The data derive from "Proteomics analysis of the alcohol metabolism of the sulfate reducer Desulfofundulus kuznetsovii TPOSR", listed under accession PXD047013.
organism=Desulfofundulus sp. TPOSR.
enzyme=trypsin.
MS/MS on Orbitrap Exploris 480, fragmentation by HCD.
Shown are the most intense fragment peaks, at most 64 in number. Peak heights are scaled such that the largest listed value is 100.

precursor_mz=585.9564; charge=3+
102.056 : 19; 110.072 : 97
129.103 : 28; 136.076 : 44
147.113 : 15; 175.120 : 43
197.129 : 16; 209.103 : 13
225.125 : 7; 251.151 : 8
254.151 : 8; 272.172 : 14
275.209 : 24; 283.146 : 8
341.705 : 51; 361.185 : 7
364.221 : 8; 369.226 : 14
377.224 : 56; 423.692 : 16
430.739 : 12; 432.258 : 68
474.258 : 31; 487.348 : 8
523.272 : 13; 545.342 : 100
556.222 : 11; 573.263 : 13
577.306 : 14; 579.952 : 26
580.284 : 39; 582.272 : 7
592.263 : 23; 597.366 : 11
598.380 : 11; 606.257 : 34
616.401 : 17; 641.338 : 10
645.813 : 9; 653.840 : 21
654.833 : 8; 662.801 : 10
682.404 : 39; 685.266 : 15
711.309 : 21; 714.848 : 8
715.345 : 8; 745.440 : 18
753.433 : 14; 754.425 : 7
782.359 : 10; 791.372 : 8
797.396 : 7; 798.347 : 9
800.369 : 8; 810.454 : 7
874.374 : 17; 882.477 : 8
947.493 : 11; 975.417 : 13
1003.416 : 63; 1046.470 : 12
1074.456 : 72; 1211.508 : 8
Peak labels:
102.056,imm. E
110.072,imm. H
136.076,imm. Y
175.120,y(1)
209.103,internal AH
251.151,internal HI
283.146,a(2)
341.705,y(5) 2+
377.224,y(6) 2+
432.258,y(3)
523.272,y(8) 2+
545.342,y(4)
579.952,parent-H2O 3+
580.284,parent-NH3 3+
582.272,b(4)
606.257,b(9) 2+
662.801,b(10) 2+
682.404,y(5)
711.309,b(5)
714.848,y(11)-NH3 2+
715.345,y(11)-NH3 2+ iso1
753.433,y(6)
782.359,b(12)-H2O 2+
791.372,b(12) 2+
874.374,b(6)
882.477,y(7)
975.417,a(7)
1003.416,b(7)
1074.456,b(8)
1211.508,b(9)
Suggested sequence: YFRDEYEAHIKER - high
Precursor error: +5.5 ppm; Bonds covered: 8 of 12